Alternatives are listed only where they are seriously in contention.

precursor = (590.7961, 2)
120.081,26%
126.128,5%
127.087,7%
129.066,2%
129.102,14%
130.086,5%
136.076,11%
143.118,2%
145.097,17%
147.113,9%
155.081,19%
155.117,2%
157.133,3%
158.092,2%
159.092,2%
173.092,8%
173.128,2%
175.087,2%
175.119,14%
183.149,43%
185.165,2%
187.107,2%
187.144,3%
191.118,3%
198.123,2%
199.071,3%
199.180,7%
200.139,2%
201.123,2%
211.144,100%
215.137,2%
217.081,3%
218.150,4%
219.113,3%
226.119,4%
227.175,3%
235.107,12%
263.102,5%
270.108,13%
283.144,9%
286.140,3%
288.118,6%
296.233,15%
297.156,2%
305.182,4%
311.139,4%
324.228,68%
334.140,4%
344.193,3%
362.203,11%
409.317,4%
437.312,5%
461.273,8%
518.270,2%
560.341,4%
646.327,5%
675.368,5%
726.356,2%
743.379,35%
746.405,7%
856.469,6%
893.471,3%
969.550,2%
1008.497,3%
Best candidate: ATDFADVVGSAK (secure)
PTMs: none; Formula: C51H81N13O19; Monoisotopic mass: 1179.5772 Da; Explained intensity: 30%; Bond coverage: 10 of 11; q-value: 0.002; Source protein: Putative ABC-type branched-chain amino acid transport systems periplasmic component-like protein (BN381_150102, R4YX97); Position in protein: 396-407; Order not fixed by the main ion series: A1-T2
Fragment matches:
* 120.081 = Imm-F
* 129.102 = y1-18
* 130.086 = y1-17
* 145.097 = a2
* 147.113 = y1
* 155.081 = b2-18
* 173.092 = b2
* 200.139 = y2-18
* 201.123 = y2-17
* 218.150 = y2
* 270.108 = b3-18
* 286.140 = int(ADV)
* 288.118 = b3
* 305.182 = y3
* 334.140 = int(DFA)
* 344.193 = y4-18
* 362.203 = y4
* 461.273 = y5
* 560.341 = y6
* 675.368 = y7
* 746.405 = y8
* 893.471 = y9
* 1008.497 = y10

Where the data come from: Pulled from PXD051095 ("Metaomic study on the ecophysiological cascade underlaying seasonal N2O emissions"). The proteins had been digested by trypsin. Fragmentation was carried out by HCD, with Q Exactive Plus as the instrument.